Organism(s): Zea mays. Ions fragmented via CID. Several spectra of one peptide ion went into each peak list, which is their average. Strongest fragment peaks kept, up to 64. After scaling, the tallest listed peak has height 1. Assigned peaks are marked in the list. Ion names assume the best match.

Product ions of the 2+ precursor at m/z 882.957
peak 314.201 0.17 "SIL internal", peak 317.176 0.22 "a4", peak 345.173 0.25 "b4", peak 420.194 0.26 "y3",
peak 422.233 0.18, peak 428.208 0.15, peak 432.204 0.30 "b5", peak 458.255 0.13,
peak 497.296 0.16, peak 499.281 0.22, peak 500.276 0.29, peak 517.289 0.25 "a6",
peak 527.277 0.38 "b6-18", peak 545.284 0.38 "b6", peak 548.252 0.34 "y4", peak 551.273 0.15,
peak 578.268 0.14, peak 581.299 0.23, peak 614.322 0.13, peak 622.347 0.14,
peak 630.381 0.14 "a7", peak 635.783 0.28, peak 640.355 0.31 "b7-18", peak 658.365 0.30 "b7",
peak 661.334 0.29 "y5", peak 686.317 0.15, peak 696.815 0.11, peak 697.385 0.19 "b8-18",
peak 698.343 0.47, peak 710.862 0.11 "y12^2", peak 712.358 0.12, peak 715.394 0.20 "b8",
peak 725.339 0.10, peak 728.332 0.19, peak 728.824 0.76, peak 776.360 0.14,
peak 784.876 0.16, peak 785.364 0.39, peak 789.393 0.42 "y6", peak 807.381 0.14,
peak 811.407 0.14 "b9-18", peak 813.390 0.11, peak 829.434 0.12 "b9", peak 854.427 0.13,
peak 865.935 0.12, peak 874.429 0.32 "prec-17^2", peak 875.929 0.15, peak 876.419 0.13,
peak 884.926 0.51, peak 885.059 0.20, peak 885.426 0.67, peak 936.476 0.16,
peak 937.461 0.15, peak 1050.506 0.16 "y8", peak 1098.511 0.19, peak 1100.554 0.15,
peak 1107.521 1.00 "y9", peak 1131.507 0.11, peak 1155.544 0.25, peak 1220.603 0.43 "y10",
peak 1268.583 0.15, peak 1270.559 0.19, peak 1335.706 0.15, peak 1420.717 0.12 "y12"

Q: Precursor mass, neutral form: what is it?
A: M = (m/z − 1.00728) × 2 = 1763.899 Da.

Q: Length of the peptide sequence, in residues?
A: The peptide is 16 residues long.

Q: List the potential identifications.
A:
* TSGVSILGNFQLQNMR	99%

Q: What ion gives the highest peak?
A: At m/z 1107.521: y9, corresponding to the last 9 residues (GNFQLQNMR), charge 1+.

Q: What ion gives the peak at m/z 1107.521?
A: Ion y9 is the peak at m/z 1107.521: the last 9 residues (GNFQLQNMR), charge 1+.

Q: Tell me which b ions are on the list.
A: b4, b5, b6, b7, b8 and b9.